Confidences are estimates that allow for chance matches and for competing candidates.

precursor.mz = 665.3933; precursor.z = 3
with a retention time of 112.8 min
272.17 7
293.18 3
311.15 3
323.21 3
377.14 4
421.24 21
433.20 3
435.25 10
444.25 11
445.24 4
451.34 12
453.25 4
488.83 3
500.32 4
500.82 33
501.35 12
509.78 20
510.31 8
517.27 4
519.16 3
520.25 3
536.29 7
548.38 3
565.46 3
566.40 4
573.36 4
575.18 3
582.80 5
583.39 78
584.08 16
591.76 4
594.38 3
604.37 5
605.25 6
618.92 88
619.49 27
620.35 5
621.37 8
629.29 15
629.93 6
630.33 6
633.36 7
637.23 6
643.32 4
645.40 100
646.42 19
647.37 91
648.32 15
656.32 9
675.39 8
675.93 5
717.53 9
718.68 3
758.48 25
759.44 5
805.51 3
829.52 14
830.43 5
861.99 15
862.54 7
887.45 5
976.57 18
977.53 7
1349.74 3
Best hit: [+304.2071]-DALLTSLFALPYLPR [99%]
Theoretical neutral mass: 1993.1573 Da
Intensity explained: 56%
Backbone bonds with an ion: 9 of 14
Source protein: Glycogen debranching enzyme (KY5_2555c, A0A291Q7W4)
Residues: 299-313
Species: Streptomyces formicae
Observed mass: 1993.158 Da
Order not fixed by the main ion series: D1-L3, T5-L7, P14-R15
Peak annotations: 272.17 = y2; 323.21 = y5^2; 488.83 = y8^2; 500.82 = b7-H2O^2; 509.78 = b7^2; 548.38 = y4; 583.39 = b8^2; 604.37 = b3; 618.92 = b9^2; 645.40 = y5; 646.42 = y5 M+1; 675.39 = b10^2; 717.53 = b4; 718.68 = b4 M+1; 758.48 = y6; 759.44 = y6 M+1; 805.51 = b12^2; 829.52 = y7; 830.43 = y7 M+1; 861.99 = b13^2; 887.45 = b6-H2O; 976.57 = y8; 977.53 = y8 M+1; 1349.74 = b10

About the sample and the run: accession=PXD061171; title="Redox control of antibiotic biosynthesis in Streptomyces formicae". organism=Streptomyces formicae. Experimental condition: material: whole-cell biomass; medium: SFM agar; time: 5 days growth. The protein sample was treated with trypsin for digestion. Fragmentation: CID; instrument: Orbitrap Eclipse. Low-resolution MS/MS; allow 0.5 m/z on fragment masses.